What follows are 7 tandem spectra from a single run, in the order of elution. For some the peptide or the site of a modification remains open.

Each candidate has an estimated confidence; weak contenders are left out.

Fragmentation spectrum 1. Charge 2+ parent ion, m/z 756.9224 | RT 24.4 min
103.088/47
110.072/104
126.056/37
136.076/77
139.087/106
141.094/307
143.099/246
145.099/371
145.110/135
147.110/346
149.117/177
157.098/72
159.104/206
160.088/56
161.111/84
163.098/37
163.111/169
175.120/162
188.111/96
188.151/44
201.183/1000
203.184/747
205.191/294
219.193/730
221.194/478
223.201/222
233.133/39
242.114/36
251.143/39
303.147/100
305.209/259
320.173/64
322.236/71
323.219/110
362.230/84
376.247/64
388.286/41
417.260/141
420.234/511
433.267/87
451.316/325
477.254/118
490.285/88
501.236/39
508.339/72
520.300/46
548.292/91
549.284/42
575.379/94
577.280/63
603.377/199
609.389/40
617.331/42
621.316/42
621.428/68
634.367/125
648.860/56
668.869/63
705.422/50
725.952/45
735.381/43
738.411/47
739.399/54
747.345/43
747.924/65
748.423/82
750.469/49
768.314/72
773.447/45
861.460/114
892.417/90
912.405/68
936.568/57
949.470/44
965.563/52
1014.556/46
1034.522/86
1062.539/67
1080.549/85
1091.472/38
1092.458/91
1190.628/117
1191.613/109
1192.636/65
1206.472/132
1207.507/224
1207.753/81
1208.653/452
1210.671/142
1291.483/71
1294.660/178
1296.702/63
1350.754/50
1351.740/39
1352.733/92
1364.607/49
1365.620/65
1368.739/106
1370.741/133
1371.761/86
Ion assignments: 451.316 = y1 +K[+304.2054] | 621.428 = y3 +GL | 750.469 = y4 +E | 936.568 = y6 +SV | 320.173 = b2 +YR | 577.280 = b4 +QE | 892.417 = b7 +SVE | 1062.539 = b9 +GL | 303.147 = b2-NH3 | 420.234 = a3 | 549.284 = a4 | 747.924 = parent-H2O(2+) | 136.076 = immonium Y | 748.423 = parent-H2O(2+)+i
Top hit: YRQESVEGLK[+304.2054], uncertain

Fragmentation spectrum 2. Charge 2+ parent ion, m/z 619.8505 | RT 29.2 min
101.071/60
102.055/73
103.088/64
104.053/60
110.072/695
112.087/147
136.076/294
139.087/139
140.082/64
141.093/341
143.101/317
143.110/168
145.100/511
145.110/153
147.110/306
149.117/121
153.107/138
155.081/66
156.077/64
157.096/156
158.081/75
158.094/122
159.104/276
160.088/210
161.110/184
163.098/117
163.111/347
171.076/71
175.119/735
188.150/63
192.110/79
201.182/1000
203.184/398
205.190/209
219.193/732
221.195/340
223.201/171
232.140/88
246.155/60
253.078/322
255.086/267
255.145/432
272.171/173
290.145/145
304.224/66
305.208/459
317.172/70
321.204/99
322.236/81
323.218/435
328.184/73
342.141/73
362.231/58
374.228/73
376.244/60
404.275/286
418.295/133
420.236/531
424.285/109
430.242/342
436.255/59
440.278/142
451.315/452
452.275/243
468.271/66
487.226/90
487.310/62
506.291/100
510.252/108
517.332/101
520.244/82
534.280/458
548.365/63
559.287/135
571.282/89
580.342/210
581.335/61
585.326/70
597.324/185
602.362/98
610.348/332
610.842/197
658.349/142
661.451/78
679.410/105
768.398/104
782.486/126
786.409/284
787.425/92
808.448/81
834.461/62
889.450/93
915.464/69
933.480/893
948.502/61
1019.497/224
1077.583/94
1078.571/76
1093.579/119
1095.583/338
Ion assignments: 175.119 = y1 +R | 272.171 = y2 +P | 430.242 = y4 +GT | 559.287 = y5 +E | 658.349 = y6 +V | 786.409 = y7 +Q | 452.275 = b1 +[+304.2054]-F | 580.342 = b2 +Q | 679.410 = b3 +V | 808.448 = b4 +E | 158.094 = y1-NH3 | 255.145 = y2-NH3 | 768.398 = y7-H2O | 948.502 = b6-H2O | 424.285 = a1 | 610.348 = parent-H2O(2+) | 610.842 = parent-NH3(2+) | 101.071 = immonium Q | 102.055 = immonium E | 112.087 = immonium R-NH3
Top hit: [+304.2054]-FQVEGTPR via the M+1 peak, secure
Calculated monoisotopic mass: 1236.6769 Da; Explained intensity: 20%; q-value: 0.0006

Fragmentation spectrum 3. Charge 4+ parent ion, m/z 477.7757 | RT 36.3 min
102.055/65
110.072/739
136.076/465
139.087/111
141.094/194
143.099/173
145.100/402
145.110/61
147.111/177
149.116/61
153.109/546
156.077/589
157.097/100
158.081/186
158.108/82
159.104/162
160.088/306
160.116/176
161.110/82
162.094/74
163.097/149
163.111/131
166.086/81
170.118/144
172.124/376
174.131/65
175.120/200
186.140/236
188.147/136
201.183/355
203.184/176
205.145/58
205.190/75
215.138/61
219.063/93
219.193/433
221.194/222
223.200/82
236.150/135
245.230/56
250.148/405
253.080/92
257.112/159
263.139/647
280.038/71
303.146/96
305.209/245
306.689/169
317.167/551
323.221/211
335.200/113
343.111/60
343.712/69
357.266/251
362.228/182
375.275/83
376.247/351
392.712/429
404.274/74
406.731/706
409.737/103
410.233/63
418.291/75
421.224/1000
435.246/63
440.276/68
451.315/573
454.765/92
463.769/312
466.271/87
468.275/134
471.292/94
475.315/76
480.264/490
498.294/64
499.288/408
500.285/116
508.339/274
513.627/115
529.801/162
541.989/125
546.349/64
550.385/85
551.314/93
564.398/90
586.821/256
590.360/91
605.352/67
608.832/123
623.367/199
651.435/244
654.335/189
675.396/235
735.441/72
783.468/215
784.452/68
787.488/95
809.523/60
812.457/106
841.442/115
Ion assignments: 451.315 = y1 +K[+304.2054] | 508.339 = y2 +G | 623.367 = y3 +N[+0.9840] | 376.247 = b1 +[+304.2054]-A | 475.315 = b2 +V | 546.349 = b3 +A | 675.396 = b4 +E | 812.457 = b5 +H | 406.731 = b5(2+) | 480.264 = b6(2+) +F | 529.801 = b7(2+) +V | 586.821 = b8(2+) +N | 605.352 = y3-H2O | 608.832 = y8-NH3(2+) | 102.055 = immonium E | 110.072 = immonium H
Top hit: [+304.2054]-AVAEHFVNIN[+0.9840]GK[+304.2054], probable
Calculated monoisotopic mass: 1907.0726 Da; Explained intensity: 23%

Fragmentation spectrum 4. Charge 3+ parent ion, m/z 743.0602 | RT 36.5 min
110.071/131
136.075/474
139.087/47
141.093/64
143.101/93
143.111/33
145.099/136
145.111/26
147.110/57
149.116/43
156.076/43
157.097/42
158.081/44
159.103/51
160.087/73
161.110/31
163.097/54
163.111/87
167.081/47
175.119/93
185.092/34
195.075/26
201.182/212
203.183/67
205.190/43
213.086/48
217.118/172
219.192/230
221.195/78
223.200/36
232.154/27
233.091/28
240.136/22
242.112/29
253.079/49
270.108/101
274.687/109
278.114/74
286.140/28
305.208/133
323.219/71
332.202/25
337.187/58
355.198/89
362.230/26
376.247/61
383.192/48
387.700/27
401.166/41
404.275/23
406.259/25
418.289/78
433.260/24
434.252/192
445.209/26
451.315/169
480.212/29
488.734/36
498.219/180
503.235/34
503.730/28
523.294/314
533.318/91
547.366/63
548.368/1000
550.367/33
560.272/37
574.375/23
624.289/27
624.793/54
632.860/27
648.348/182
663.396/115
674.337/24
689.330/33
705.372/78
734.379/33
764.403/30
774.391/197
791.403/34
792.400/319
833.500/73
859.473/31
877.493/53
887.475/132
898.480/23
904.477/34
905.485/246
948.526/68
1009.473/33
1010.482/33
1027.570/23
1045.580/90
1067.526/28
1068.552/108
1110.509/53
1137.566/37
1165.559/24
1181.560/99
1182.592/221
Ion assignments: 451.315 = y1 +K[+304.2054] | 548.368 = y2 +P | 274.687 = y2(2+) | 663.396 = y3 +D | 332.202 = y3(2+) | 833.500 = y5 +GI | 948.526 = y6 +N[+0.9840] | 1045.580 = y7 +P | 523.294 = y7(2+) | 434.252 = b1 +[+304.2054]-E | 533.318 = b2 +V | 648.348 = b3 +D | 705.372 = b4 +G | 792.400 = b5 +S | 905.485 = b6 +I | 1068.552 = b7 +Y | 1182.592 = b8 +N | 1027.570 = y7-H2O | 774.391 = b5-H2O | 887.475 = b6-H2O | 1165.559 = b8-NH3 | 406.259 = a1 | 764.403 = a5 | 877.493 = a6 | 185.092 = int PN[+0.9840]-CO | 213.086 = int PN[+0.9840] | 270.108 = int PN[+0.9840]G | 278.114 = int YN | 286.140 = int N[+0.9840]GI | 383.192 = int PN[+0.9840]GI | 401.166 = int N[+0.9840]GID | 498.219 = int PN[+0.9840]GID | 136.075 = immonium Y
Top hit: [+304.2054]-EVDGSIYNPN[+0.9840]GIDPK[+304.2054], probable
Calculated monoisotopic mass: 2226.1630 Da; Explained intensity: 57%

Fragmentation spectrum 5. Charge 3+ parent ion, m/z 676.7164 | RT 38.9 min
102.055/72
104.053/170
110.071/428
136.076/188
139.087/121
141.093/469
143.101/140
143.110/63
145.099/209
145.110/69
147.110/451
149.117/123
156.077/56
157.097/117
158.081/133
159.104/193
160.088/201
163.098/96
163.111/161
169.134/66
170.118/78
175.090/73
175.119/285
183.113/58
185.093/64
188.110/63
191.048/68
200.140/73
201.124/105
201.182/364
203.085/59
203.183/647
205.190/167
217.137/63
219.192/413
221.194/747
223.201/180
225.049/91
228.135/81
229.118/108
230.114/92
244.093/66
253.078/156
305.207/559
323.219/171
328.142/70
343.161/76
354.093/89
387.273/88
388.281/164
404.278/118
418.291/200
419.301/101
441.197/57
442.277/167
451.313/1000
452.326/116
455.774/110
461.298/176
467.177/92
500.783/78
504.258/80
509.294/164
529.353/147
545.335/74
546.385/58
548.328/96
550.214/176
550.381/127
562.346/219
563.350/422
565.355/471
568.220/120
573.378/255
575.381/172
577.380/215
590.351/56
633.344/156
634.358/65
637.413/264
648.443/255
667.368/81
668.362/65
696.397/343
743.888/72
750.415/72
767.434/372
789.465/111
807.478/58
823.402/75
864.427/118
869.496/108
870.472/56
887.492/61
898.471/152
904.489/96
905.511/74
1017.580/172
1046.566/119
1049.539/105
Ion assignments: 451.313 = y1 +K[+304.2054] | 565.355 = y2 +N | 696.397 = y3 +M | 767.434 = y4 +A | 898.471 = y5 +M | 546.385 = b2 +LK[+304.2054] | 789.465 = b4 +EN | 1017.580 = b6 +LD | 509.294 = b6(2+) | 548.328 = y2-NH3 | 750.415 = y4-NH3 | 529.353 = b2-NH3 | 500.783 = b6-NH3(2+) | 102.055 = immonium E | 104.053 = immonium M
Top hit: LK[+304.2054]ENLDLMAMNK[+304.2054], secure
Calculated monoisotopic mass: 2027.1369 Da; Explained intensity: 20%; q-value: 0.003

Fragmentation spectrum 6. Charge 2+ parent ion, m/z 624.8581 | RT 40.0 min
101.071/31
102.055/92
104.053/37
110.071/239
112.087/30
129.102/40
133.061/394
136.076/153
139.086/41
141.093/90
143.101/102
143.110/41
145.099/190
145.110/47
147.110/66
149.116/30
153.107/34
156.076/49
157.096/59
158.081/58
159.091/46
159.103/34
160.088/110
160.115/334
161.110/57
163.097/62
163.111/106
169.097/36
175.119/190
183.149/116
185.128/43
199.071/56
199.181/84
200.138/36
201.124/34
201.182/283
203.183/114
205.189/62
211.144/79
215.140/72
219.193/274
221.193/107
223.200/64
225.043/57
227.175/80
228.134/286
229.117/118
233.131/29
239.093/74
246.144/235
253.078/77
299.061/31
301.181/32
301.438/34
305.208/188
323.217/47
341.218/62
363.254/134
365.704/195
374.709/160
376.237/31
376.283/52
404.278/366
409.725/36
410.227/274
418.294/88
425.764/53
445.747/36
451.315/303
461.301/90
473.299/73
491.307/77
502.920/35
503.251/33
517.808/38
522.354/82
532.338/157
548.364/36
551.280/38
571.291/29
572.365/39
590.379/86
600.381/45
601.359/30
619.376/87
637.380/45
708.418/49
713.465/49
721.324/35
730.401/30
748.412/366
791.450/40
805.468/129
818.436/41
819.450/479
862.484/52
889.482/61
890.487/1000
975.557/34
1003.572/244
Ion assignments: 133.061 = y1 +N | 246.144 = y2 +L | 404.278 = b1 +[+304.2054]-V | 461.301 = b2 +G | 532.338 = b3 +A | 619.376 = b4 +S | 748.412 = b5 +E | 819.450 = b6 +A | 890.487 = b7 +A | 1003.572 = b8 +L | 228.134 = y2-H2O | 229.117 = y2-NH3 | 341.218 = y3-H2O | 601.359 = b4-H2O | 730.401 = b5-H2O | 376.283 = a1 | 791.450 = a6 | 102.055 = immonium E
Top hit: [+304.2054]-VGASEAALLN, secure
Calculated monoisotopic mass: 1247.7028 Da; Explained intensity: 38%; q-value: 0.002; Peptide ends: one end was not made by the enzyme

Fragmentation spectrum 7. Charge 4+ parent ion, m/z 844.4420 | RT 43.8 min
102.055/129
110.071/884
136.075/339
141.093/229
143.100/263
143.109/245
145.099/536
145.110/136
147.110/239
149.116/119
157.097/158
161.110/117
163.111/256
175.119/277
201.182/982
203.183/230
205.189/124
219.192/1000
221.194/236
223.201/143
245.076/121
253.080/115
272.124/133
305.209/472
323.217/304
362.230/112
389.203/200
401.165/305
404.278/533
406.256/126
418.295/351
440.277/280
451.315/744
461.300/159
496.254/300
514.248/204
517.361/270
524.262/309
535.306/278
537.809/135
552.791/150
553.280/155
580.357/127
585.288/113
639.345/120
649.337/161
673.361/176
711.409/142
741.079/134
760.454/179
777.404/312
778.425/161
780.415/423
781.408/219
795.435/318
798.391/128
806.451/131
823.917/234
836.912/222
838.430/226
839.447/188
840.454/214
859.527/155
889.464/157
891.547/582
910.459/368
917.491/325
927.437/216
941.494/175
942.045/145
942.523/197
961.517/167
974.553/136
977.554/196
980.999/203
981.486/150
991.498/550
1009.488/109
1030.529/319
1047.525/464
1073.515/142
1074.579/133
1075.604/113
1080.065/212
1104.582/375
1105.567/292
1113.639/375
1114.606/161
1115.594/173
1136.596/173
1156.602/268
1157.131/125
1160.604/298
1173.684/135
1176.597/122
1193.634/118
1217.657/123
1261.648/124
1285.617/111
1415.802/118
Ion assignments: 175.119 = y1 +R | 406.256 = b1 +[+304.2054]-T | 535.306 = b2 +E | 649.337 = b3 +N | 777.404 = b4 +Q | 991.498 = b6 +VD | 1104.582 = b7 +L | 1217.657 = b8 +L | 1415.802 = b10 +VV | 839.447 = parent-NH3(4+) | 102.055 = immonium E | 110.071 = immonium H | 136.075 = immonium Y
Top hit: [+304.2054]-TENQVDLLVVYAHEGGTTEM[+15.9949]EK[+304.2054]QR via the M+3 peak, probable
Calculated monoisotopic mass: 3370.7288 Da; Explained intensity: 16%; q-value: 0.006

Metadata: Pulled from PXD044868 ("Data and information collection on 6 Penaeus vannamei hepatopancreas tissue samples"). The sample was sourced from Penaeus vannamei. Sample conditions: material: hepatopancreas; treatment: white spot syndrome virus infection; time: 12 h post infection. The peptides come from proteins digested with trypsin. Mass spectrometer: Q Exactive HF.